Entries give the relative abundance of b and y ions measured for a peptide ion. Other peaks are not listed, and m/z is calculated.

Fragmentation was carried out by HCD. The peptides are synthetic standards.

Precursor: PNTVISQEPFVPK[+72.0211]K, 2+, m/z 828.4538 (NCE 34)
  147.113 <11> y_1
  212.103 <22> b_2
  313.151 <30> b_3
  347.229 <10> y_2
  412.219 <19> b_4
  444.282 <100> y_3
  525.303 <6> b_5
  543.350 <6> y_4
  740.394 <2> b_7
  787.471 <16> y_6
  869.436 <3> b_8
  916.514 <4> y_7
  1113.557 <2> b_10
  1131.604 <16> y_9
  1244.688 <13> y_10
  1343.757 <3> y_11
  1444.805 <2> y_12

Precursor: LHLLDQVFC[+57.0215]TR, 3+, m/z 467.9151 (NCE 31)
  175.119 <12> y_1
  218.602 <2> y_3++
  251.150 <22> b_2
  276.167 <12> y_2
  292.136 <8> y_4++
  296.676 <5> b_5++
  341.671 <1> y_5++
  360.706 <2> b_6++
  364.234 <27> b_3
  436.197 <37> y_3
  463.213 <1> y_7++
  477.318 <8> b_4
  576.298 <1> y_9++
  583.266 <100> y_4
  592.345 <17> b_5
  682.334 <15> y_5
  720.404 <36> b_6
  819.472 <6> b_7
  925.420 <1> y_7

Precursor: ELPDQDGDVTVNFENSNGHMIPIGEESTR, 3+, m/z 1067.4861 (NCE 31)
  175.119 <8> y_1
  243.134 <12> b_2
  276.167 <2> y_2
  340.187 <1> b_3
  363.199 <9> y_3
  444.725 <1> y_8++
  455.214 <3> b_4
  492.241 <8> y_4
  501.267 <1> y_9++
  583.272 <1> b_5
  621.284 <3> y_5
  635.316 <1> y_11++
  663.827 <2> y_12++
  678.305 <7> y_6
  720.849 <3> y_13++
  764.365 <11> y_14++
  791.389 <1> y_7
  821.386 <3> y_15++
  885.907 <2> y_16++
  888.442 <100> y_8
  959.442 <10> y_17++
  1001.526 <18> y_9
  1016.463 <23> y_18++
  1065.997 <11> y_19++
  1100.466 <7> b_20++
  1116.521 <16> y_20++
  1132.567 <9> y_10
  1166.055 <12> y_21++
  1169.532 <9> b_11
  1223.569 <5> y_22++
  1252.080 <23> y_23++
  1269.626 <9> y_11
  1290.587 <1> b_24++
  1309.593 <9> y_24++
  1326.647 <1> y_12
  1373.622 <4> y_25++
  1431.136 <1> y_26++
  1479.662 <11> y_27++
  1527.722 <2> y_14
  1641.765 <2> y_15
  1770.807 <1> y_16
  1931.825 <2> b_18

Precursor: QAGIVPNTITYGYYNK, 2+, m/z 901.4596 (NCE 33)
  147.113 <31> y_1
  200.103 <29> b_2
  257.124 <39> b_3
  261.156 <13> y_2
  370.208 <49> b_4
  424.219 <13> y_3
  469.277 <8> b_5
  644.304 <28> y_5
  667.325 <12> y_11++
  807.367 <28> y_6
  908.415 <48> y_7
  1021.499 <12> y_8
  1333.642 <100> y_11
  1432.711 <38> y_12

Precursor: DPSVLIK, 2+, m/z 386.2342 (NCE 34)
  147.113 <100> y_1
  213.087 <11> b_2
  260.197 <99> y_2
  300.119 <8> b_3
  328.721 <19> y_6++
  373.281 <28> y_3
  472.349 <9> y_4
  559.381 <47> y_5

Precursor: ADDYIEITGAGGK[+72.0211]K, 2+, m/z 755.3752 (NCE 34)
  147.113 <6> y_1
  187.071 <16> b_2
  302.098 <82> b_3
  347.229 <13> y_2
  404.250 <12> y_3
  461.272 <29> y_4
  465.162 <24> b_4
  532.309 <13> y_5
  578.246 <7> b_5
  589.330 <47> y_6
  690.378 <73> y_7
  707.288 <6> b_6
  803.462 <48> y_8
  820.372 <1> b_7
  921.420 <1> b_8
  932.505 <100> y_9
  1045.589 <40> y_10
  1208.652 <5> y_11
  1323.679 <3> y_12

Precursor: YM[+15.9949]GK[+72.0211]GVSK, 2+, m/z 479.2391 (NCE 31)
  147.113 <18> y_1
  234.145 <21> y_2
  311.106 <17> b_2
  313.136 <1> b_5++
  333.213 <3> y_3
  368.127 <2> b_3
  390.235 <19> y_4
  397.707 <13> y_7++
  406.186 <1> b_7++
  568.244 <3> b_4
  590.351 <8> y_5
  625.265 <3> b_5
  647.372 <100> y_6
  724.333 <1> b_6
  794.408 <22> y_7
  811.365 <2> b_7

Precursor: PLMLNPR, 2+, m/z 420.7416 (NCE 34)
  175.119 <14> y_1
  211.144 <24> b_2
  272.172 <13> y_2
  342.185 <3> b_3
  386.215 <9> y_3
  455.269 <1> b_4
  499.299 <27> y_4
  630.339 <100> y_5
  743.423 <70> y_6

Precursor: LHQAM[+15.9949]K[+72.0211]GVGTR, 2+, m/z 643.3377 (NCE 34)
  175.119 <5> y_1
  251.150 <100> b_2
  276.167 <2> y_2
  333.188 <11> y_3
  379.209 <26> b_3
  432.257 <3> y_4
  450.246 <4> b_4
  489.278 <11> y_5
  518.266 <2> y_9++
  586.796 <42> y_10++
  597.281 <2> b_5
  689.394 <8> y_6
  797.397 <1> b_6
  836.429 <8> y_7
  854.419 <3> b_7
  907.467 <31> y_8
  1035.525 <59> y_9

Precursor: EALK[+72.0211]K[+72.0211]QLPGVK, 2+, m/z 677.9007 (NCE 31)
  147.113 <41> y_1
  201.087 <33> b_2
  246.181 <5> y_2
  303.203 <11> y_3
  400.255 <100> y_4
  421.261 <3> y_7++
  513.340 <21> y_5
  514.287 <21> b_4
  521.319 <23> y_8++
  577.861 <8> y_9++
  604.848 <1> b_10++
  613.379 <1> y_10++
  641.398 <25> y_6
  714.403 <3> b_5
  841.514 <50> y_7
  955.546 <1> b_7
  1041.630 <23> y_8
  1154.714 <9> y_9
  1208.688 <1> b_10